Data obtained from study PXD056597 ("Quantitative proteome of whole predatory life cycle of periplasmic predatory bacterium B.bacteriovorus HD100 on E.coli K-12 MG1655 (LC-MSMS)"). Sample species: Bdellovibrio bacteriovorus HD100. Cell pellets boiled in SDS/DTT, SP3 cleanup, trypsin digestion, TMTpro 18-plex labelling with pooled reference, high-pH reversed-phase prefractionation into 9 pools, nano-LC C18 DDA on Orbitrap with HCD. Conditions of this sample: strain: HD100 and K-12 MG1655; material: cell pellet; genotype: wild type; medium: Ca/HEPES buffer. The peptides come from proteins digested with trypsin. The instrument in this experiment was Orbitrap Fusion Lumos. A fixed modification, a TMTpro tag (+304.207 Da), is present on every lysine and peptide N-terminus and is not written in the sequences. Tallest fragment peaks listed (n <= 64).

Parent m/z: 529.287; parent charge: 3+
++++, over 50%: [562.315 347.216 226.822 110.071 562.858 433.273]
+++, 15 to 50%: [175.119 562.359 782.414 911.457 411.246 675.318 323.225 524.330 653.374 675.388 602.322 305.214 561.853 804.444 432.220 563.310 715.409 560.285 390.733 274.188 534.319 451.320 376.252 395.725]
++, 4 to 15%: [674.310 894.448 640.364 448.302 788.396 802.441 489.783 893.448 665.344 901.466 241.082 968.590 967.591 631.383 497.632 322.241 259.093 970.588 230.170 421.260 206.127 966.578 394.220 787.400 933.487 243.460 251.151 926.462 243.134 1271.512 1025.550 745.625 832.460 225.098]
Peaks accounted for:
175.119 y1 +R
274.188 y2 +V
411.246 y3 +H
206.127 y3++
524.330 y4 +L
653.374 y5 +E
782.414 y6 +E
911.457 y7 +E
433.273 b1 +Q
562.315 b2 +E
804.444 b4 +LE
933.487 b5 +E
394.220 y3-NH3
893.448 y7-H2O
534.319 a2
241.082 int. EE-H2O
243.134 int. EL
251.151 int. LH
259.093 int. EE
110.071 imm(H)
305.214 cleaved tag
Likeliest peptide: QELEEELHVR
Confidence: 0.99
Matched intensity: 43% | Cleavages seen: 9 of 9 | Precursor neutral mass: 1584.839 Da